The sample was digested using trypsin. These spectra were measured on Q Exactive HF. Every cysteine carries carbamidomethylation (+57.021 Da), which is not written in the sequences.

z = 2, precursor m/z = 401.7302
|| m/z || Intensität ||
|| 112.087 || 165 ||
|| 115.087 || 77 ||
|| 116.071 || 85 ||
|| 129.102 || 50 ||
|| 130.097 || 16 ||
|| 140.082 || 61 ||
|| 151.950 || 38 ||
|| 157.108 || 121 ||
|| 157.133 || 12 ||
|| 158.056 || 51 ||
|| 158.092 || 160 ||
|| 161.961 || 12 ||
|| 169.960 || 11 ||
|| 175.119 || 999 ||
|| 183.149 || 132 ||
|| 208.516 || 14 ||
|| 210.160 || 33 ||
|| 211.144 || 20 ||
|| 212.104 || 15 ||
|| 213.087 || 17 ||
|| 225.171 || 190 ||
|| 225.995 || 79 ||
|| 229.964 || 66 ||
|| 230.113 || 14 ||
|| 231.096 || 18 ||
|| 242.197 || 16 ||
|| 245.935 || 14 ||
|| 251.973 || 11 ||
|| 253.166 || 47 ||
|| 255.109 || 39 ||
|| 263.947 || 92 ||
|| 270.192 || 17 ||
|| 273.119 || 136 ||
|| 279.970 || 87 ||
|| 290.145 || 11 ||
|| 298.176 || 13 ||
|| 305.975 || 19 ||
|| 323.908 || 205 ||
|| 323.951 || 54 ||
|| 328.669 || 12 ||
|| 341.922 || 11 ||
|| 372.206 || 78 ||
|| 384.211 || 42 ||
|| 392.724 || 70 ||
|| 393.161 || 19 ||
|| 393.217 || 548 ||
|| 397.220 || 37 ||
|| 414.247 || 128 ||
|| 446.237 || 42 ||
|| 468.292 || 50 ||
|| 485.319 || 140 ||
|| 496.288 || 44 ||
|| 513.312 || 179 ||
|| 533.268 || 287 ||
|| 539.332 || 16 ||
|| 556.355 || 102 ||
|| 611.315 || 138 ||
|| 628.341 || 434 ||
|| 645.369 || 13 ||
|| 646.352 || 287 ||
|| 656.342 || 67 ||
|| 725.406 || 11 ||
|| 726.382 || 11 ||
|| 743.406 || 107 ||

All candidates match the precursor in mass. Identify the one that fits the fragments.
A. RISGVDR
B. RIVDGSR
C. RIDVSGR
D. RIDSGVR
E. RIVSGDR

The answer is A. Matches among the b and y ions: 9 for A, 5 for B, 5 for C, 5 for D and 7 for E.

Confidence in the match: 99%
Annotated peaks: imm(R-NH3) (112.09); y1-H2O (157.11); y1-NH3 (158.09); y1 (175.12); a2 (242.20); b2-NH3 (253.17); b2 (270.19); y2-NH3 (273.12); y2 (290.15); parent-H2O++ (392.72); parent-NH3++ (393.22); b4-NH3 (397.22); b4 (414.25); y4 (446.24); a5 (485.32); b5-NH3 (496.29); b5 (513.31); y5 (533.27); b6-NH3 (611.32); b6 (628.34); y6 (646.35)